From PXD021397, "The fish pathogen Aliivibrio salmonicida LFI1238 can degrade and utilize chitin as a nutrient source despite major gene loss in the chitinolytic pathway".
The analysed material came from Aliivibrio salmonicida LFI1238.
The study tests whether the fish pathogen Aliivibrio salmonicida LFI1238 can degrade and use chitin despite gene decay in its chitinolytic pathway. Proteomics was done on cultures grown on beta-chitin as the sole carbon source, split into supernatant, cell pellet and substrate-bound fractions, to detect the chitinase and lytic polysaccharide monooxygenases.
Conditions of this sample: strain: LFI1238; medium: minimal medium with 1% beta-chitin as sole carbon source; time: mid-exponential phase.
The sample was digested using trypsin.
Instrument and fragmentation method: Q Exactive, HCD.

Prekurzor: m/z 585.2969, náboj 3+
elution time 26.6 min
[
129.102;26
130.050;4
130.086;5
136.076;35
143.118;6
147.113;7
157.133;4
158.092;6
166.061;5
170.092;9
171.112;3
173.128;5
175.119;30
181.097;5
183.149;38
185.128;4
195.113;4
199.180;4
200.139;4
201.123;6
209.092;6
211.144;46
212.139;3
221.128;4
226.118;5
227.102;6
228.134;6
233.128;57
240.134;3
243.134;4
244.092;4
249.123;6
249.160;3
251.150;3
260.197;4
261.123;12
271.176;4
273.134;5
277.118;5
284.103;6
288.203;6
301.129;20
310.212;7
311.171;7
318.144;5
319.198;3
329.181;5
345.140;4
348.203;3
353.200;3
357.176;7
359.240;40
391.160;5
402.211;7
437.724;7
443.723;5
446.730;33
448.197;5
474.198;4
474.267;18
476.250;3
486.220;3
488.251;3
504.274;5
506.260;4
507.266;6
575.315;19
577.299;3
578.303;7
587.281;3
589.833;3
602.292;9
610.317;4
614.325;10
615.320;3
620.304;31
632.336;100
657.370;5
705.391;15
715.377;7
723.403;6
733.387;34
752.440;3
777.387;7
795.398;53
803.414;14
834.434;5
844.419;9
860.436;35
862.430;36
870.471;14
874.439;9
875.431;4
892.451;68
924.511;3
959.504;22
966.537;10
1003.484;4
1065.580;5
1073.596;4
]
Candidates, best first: {"KTFEGGIEPYGTDALR": "very strong, 99%"}
Elemental formula: C78H120N20O26 | Monoisotopic mass: 1752.8683 Da | Precursor mass error: +0.3 ppm | Share of listed intensity explained: 64% | Cleavages seen: 11 of 15 | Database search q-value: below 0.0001 | Protein: Valine--tRNA ligase (valS, B6EMT0) | Location: 600-615 | Species: Aliivibrio salmonicida | Precursor neutral mass: 1752.869 Da | Order not shown by the fragments: K1-E4
Assignments:
136.076: imm(Y)
143.118: int(GI-CO)
157.133: int(AL-CO)
158.092: y1-NH3
171.112: int(GI)
175.119: y1
185.128: int(AL)
209.092: int(EP-H2O)
212.139: b2-H2O
221.128: int(TF-CO)
227.102: int(EP)
228.134: int(GGI)
233.128: int(PY-CO)
243.134: int(IE)
244.092: int(EGG)
249.123: int(TF)
261.123: int(PY)
271.176: y2-NH3
277.118: int(FE)
288.203: y2
318.144: int(PYG)
345.140: int(GTDA)
357.176: int(EGGI)
359.240: y3
391.160: int(FEGG)
437.724: y8-H2O^2+
446.730: y8^2+
474.267: y4
488.251: b4-H2O
506.260: b4
575.315: y5
602.292: b6-H2O
614.325: y6-H2O
620.304: b6
632.336: y6
705.391: a7
715.377: b7-H2O
733.387: b7
777.387: y7-H2O
795.398: y7
834.434: a8
844.419: b8-H2O
862.430: b8
874.439: y8-H2O
875.431: y8-NH3
892.451: y8
1003.484: y9-H2O
Probable second peptide in the scan: YHFLSGFTAK (2+, m/z 585.80): y1 147.113, b2 301.129, y3 319.198, b3 448.197, y6 610.317, y7 723.403, y8 870.471